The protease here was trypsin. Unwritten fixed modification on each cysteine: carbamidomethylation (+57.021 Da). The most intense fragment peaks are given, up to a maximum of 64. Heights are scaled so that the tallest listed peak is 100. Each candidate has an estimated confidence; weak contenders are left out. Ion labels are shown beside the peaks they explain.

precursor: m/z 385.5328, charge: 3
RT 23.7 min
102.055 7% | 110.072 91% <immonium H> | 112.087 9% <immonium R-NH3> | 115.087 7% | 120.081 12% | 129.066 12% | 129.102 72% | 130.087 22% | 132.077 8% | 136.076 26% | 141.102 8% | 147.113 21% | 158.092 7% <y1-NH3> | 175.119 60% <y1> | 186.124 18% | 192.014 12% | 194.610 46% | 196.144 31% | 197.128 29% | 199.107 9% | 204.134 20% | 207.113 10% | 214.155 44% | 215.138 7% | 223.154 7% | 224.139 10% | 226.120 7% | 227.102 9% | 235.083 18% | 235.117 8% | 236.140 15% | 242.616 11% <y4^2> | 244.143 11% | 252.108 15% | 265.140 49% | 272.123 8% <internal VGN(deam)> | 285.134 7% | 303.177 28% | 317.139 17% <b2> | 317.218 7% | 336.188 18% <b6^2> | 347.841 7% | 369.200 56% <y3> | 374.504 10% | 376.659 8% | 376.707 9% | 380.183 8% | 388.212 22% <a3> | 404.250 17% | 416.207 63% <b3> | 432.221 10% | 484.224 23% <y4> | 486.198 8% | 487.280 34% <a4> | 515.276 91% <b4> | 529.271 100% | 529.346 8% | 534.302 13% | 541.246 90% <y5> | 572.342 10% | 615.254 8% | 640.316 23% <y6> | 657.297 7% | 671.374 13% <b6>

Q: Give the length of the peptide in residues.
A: It contains 10 residues.

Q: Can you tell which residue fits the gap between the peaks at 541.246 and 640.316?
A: They sit 99.070 apart, and that matches valine (V) (residue mass 99.068).

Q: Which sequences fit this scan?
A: RCVVVGN(deam)GHR 0.99

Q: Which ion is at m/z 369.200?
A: The annotation at m/z 369.200 is y3, which stands for the last 3 residues (GHR), charge 1+.

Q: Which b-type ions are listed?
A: b2, b3, b4 and b6.

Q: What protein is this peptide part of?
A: CMP-N-acetylneuraminate-beta-galactosamide-alpha-2,3-sialyltransferase 4 (St3gal4, Q91Y74), residues 119 to 128.